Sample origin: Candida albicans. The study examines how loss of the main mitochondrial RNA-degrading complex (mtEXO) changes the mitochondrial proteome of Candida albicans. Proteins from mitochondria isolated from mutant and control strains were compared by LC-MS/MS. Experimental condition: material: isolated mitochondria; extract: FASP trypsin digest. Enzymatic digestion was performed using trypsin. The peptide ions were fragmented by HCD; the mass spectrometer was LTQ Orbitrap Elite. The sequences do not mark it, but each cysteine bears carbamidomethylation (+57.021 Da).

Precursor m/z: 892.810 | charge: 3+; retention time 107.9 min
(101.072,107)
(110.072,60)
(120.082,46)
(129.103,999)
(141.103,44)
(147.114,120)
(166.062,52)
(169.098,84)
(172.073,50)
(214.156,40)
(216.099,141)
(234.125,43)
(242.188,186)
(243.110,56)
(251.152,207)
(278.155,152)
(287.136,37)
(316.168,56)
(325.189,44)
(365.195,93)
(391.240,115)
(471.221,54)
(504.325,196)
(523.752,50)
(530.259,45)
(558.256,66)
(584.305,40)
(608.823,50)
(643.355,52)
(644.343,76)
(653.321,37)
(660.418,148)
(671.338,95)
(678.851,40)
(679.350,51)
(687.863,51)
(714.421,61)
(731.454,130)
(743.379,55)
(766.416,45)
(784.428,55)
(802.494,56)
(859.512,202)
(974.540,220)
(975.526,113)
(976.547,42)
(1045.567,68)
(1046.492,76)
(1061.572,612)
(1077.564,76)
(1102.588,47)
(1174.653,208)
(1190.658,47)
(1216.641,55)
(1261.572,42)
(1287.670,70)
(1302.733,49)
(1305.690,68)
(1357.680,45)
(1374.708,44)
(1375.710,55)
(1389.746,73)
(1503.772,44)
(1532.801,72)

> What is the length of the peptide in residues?
It has 28 residues.

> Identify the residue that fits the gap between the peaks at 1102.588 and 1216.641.
The peaks are 114.053 apart, matching asparagine (N) with residue mass 114.043.

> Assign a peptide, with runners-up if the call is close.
{"LKPAFGGTTTAGNASQISDGAAGVLLMK": 0.99}

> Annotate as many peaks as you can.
[(101.072, "imm(Q)"), (120.082, "imm(F)"), (129.103, "y1-H2O"), (141.103, "internal-PA-CO"), (147.114, "y1"), (169.098, "internal-PA"), (172.073, "internal-GN"), (216.099, "internal-SQ"), (242.188, "b2"), (243.110, "internal-AGN"), (278.155, "y2"), (287.136, "internal-ASQ"), (316.168, "internal-PAF"), (391.240, "y3"), (504.325, "y4"), (608.823, "b13^2+"), (643.355, "y13-NH3^2+"), (644.343, "b14^2+"), (660.418, "y6"), (678.851, "b15-H2O^2+"), (679.350, "b15-NH3^2+"), (687.863, "b15^2+"), (714.421, "y7-NH3"), (731.454, "y7"), (743.379, "b16-NH3^2+"), (802.494, "y8"), (859.512, "y9"), (974.540, "b10"), (1045.567, "b11"), (1061.572, "y11"), (1102.588, "b12"), (1174.653, "y12"), (1216.641, "b13"), (1287.670, "b14"), (1357.680, "b15-NH3"), (1374.708, "b15"), (1375.710, "b15 M+1"), (1389.746, "y14")]

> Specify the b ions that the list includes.
b2, b10, b11, b12, b13, b14 and b15.